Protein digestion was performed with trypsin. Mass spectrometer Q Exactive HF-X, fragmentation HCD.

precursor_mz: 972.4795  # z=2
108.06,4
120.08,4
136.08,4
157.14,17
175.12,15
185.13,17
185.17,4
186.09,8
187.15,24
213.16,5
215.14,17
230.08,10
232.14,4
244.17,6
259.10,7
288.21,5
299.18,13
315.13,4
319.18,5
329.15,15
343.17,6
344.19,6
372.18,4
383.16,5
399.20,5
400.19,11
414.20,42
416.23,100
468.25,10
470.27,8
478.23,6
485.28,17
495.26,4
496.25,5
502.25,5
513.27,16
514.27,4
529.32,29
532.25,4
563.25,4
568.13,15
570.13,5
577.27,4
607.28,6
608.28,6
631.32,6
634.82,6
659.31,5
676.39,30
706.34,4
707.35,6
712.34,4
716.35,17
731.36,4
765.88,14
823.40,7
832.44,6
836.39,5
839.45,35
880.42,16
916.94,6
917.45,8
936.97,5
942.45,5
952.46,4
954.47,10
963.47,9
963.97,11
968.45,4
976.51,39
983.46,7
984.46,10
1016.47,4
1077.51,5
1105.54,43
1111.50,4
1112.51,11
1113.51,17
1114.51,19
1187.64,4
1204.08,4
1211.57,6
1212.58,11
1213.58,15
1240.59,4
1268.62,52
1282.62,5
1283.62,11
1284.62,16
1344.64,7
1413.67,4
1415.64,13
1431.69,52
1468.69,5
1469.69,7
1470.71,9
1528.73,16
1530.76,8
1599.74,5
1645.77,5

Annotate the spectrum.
{"175.12": "y1", "232.14": "y2", "319.18": "y3", "416.23": "y4", "529.32": "y5", "676.39": "y6", "839.45": "y7", "976.51": "y8", "1268.62": "y10", "634.82": "y10 2+", "1431.69": "y11", "716.35": "y11 2+", "1530.76": "y12", "765.88": "y12 2+", "823.40": "y13 2+", "880.42": "y14 2+", "936.97": "y15 2+", "185.13": "b2", "299.18": "b3", "414.20": "b4", "513.27": "b5", "968.45": "b8", "1415.64": "b11", "1528.73": "b12", "399.20": "y4-NH3", "1413.67": "y11-H2O", "495.26": "b5-H2O", "496.25": "b5-NH3", "659.31": "b6-NH3", "157.14": "a2", "485.28": "a5", "963.47": "precursor-H2O 2+", "963.97": "precursor-NH3 2+", "230.08": "internal-ND", "329.15": "internal-NDV", "343.17": "internal-LND", "120.08": "F immonium", "136.08": "Y immonium"}

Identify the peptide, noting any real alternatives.
ALNDVYYEHYFLPSGR
Confidence: 99%

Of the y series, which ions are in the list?
y1, y2, y3, y4, y5, y6, y7, y8, y10, y11, y12, y13, y14 and y15.

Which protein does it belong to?
Accessory Sec system protein Asp3 (asp3, A0A9Q3SWR1, Leuconostoc gasicomitatum), residues 25 to 40 (not unique: other genes encoding it, 1).

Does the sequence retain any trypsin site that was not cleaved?
There are none.

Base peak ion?
The ion at m/z 416.23 is y4, corresponding to the last 4 residues (PSGR), charge 1+.